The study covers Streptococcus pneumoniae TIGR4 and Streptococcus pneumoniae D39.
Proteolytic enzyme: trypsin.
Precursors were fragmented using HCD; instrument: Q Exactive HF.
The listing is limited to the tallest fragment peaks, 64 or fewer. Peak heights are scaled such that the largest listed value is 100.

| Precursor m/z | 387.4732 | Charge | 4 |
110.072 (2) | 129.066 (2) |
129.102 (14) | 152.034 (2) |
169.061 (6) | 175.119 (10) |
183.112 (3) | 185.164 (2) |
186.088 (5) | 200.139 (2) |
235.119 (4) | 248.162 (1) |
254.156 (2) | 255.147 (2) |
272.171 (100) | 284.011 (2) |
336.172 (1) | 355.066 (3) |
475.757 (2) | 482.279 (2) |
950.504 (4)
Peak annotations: y(2) +TK = 248.162 | y(4) +PH = 482.279 | y(9) = 950.504 | y(9)^2 = 475.757 | b(2) +GQ = 186.088 | y(1)-18 = 129.102 | b(2)-17 = 169.061 | H immonium = 110.072
Best candidate: GQVIAKPGSINPHTK
Certainty: high, 90%
Mass error: +0.6 ppm
Matched intensity: 21%
Observed mass: 1545.864 Da